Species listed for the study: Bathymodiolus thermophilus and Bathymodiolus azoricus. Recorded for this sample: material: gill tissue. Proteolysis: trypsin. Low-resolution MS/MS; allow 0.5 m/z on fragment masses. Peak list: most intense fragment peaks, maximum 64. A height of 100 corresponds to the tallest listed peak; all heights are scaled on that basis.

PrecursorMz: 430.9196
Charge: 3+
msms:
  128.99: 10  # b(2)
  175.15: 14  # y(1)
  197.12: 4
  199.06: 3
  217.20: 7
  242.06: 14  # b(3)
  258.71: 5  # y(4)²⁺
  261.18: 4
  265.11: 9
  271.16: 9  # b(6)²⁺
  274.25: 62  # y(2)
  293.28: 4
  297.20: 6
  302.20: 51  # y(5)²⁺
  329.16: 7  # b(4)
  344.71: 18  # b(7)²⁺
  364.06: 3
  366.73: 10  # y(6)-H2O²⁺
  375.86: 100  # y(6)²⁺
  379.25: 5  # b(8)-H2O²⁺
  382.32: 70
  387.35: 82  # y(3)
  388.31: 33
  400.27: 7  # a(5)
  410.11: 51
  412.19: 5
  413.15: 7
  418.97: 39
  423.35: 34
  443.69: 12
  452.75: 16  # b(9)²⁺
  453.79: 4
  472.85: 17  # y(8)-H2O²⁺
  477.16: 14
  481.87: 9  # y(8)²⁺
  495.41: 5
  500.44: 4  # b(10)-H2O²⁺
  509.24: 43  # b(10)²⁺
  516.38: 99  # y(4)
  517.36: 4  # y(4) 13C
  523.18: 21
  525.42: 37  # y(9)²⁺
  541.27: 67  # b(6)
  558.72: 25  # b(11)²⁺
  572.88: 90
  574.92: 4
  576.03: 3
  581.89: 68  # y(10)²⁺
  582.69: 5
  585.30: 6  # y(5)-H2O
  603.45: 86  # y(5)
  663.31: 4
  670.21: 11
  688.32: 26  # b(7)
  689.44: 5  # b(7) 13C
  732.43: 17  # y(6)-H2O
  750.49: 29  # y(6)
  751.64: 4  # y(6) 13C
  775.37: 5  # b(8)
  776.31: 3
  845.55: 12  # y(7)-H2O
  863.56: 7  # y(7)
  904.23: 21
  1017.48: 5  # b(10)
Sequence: GAISVIFSELVR
Assignment confidence: high
Elemental formula: C59H99N15O17